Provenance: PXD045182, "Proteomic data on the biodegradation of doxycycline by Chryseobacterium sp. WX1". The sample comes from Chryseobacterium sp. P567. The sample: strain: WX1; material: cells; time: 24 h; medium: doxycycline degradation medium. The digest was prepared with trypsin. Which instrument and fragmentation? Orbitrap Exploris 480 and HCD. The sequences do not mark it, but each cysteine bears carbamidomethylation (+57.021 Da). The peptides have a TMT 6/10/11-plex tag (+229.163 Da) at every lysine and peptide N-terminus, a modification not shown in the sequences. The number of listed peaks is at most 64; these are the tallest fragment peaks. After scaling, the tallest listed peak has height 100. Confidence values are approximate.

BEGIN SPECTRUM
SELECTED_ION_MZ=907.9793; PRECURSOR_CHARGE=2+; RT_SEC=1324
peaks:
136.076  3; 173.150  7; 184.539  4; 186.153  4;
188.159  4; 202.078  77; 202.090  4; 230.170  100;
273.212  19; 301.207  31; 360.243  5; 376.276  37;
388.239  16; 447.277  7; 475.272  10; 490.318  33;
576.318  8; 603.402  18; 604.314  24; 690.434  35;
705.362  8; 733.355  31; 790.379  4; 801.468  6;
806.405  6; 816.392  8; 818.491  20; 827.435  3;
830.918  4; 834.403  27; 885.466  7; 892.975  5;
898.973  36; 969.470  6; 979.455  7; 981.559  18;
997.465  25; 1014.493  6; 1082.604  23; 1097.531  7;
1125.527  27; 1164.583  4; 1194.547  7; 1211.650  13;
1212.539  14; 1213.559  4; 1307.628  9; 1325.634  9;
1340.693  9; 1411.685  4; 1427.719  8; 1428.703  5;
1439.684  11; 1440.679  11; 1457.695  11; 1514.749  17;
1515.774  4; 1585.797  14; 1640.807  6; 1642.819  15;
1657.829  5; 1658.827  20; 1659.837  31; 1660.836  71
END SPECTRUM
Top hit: ASSEETYQSLNK - 0.99
Modifications: only the fixed ones | Calculated monoisotopic mass: 1813.9464 Da | Precursor mass error: -1.3 ppm | Matched intensity: 68% | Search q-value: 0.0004 | Cleavage: one end was not made by the enzyme | Residues whose order the peaks leave open: none
Ions assigned: tag ion (230.170), y(1) (376.276), p-H2O 2+ (898.973), y(4) (690.434), y(2) (490.318), b(5) (733.355), b(1) (301.207), b(8) (1125.527), b(6) (834.403), b(7) (997.465), b(4) (604.314), y(7) (1082.604), y(5) (818.491), a(1) (273.212), y(6) (981.559), y(3) (603.402), y(11) (1514.749), b(2) (388.239), y(8) (1211.650), b(11) M+1 (1440.679), b(11) (1439.684), b(3) (475.272), b(10)-H2O (1307.628), b(10) (1325.634), y(9) (1340.693), y(10) (1427.719), y(10)-H2O 2+ (705.362), b(6)-H2O (816.392), a(4) (576.318), b(9)-H2O (1194.547), b(7)-H2O (979.455), a(8) (1097.531), a(3) (447.277), y(5)-NH3 (801.468), a(7) (969.470), a(6) (806.405), a(2) (360.243), a(11) (1411.685), Imm-Y (136.076)